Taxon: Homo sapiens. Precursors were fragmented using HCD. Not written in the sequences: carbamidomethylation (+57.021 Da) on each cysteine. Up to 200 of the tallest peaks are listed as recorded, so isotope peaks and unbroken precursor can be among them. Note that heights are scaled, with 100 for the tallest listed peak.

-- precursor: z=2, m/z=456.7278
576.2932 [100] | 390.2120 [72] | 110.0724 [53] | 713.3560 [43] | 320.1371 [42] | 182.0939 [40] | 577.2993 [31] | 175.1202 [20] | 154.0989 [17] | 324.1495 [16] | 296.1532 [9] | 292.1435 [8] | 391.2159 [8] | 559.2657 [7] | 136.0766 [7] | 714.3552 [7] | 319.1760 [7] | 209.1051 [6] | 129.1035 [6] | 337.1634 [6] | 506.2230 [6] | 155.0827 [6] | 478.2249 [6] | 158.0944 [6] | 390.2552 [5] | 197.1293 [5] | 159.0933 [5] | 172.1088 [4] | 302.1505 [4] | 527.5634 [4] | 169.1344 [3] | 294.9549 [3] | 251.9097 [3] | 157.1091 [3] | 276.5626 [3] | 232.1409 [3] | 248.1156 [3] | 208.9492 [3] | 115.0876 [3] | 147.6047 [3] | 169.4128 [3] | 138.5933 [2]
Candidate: QAHWASGR
Match probability: 99%
Chemical formula: C39H57N15O11 | Monoisotopic mass: 911.4362 Da | Residues whose order the peaks leave open: Q1-A2
Fragment matches: [(576.2932, "y5"), (390.2120, "y4"), (110.0724, "imm H"), (713.3560, "y6"), (320.1371, "b3-NH3"), (182.0939, "b2-H2O"), (577.2993, "y5 iso1"), (175.1202, "y1"), (324.1495, "int HW"), (296.1532, "int HW-CO"), (391.2159, "y4 iso1"), (559.2657, "y5-NH3"), (714.3552, "y6 iso1"), (319.1760, "y3"), (209.1051, "int AH"), (337.1634, "b3"), (506.2230, "b4-NH3"), (158.0944, "y1-NH3"), (159.0933, "imm W"), (172.1088, "a2"), (302.1505, "y3-NH3"), (157.1091, "y1-H2O"), (232.1409, "y2")]